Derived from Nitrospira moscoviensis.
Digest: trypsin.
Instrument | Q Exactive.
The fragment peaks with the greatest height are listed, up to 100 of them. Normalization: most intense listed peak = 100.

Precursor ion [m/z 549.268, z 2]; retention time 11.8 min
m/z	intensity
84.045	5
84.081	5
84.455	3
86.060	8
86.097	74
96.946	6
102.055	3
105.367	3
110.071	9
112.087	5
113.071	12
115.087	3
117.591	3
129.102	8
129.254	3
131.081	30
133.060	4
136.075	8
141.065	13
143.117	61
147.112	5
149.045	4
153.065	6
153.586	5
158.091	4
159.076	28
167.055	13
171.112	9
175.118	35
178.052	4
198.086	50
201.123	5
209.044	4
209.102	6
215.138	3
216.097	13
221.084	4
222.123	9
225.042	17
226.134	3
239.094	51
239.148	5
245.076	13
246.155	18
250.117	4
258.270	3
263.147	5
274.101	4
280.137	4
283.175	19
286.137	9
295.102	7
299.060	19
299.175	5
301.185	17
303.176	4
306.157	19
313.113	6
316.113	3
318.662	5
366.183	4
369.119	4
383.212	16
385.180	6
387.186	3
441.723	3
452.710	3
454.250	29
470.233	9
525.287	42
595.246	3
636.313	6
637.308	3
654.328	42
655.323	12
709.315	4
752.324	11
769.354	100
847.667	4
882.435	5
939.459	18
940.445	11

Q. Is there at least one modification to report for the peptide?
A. Modifications to report: none.

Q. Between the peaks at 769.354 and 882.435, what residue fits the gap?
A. The separation is 113.081, consistent with leucine or isoleucine (L/I) at residue mass 113.084.

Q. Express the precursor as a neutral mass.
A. A neutral mass of 1096.521 Da follows from (m/z − 1.00728) × 2.

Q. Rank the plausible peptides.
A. GTGIDEAAHAR
Reliability: near certain, 99%

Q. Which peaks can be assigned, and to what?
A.
84.045 → immonium E-H2O
86.097 → immonium L/I
102.055 → immonium E
110.071 → immonium H
112.087 → immonium R-NH3
131.081 → a2+
141.065 → b2-H2O+
143.117 → internal GI-CO
158.091 → y1-NH3+
159.076 → b2+
171.112 → internal GI
175.118 → y1+
198.086 → b3-H2O+
209.102 → internal AH
216.097 → b3+
245.076 → internal DE
246.155 → y2+
263.147 → y5++
280.137 → internal AAH
286.137 → internal GID
316.113 → internal DEA
318.662 → y6-H2O++
366.183 → y3-NH3+
383.212 → y3+
385.180 → y7++
387.186 → internal TGID
441.723 → y8++
454.250 → y4+
470.233 → y9++
525.287 → y5+
636.313 → y6-H2O+
654.328 → y6+
752.324 → y7-NH3+
769.354 → y7+
882.435 → y8+
939.459 → y9+

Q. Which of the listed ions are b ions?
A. b2 and b3.

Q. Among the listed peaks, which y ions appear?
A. y1, y2, y3, y4, y5, y6, y7, y8 and y9.

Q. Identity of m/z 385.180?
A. You are looking at y7++ at m/z 385.180, which corresponds to the last 7 residues (DEAAHAR), charge 2+.

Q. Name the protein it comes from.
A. Nicotinate-nucleotide--dimethylbenzimidazole phosphoribosyltransferase (cobT, A0A0K2GCC8), residues 203 to 213.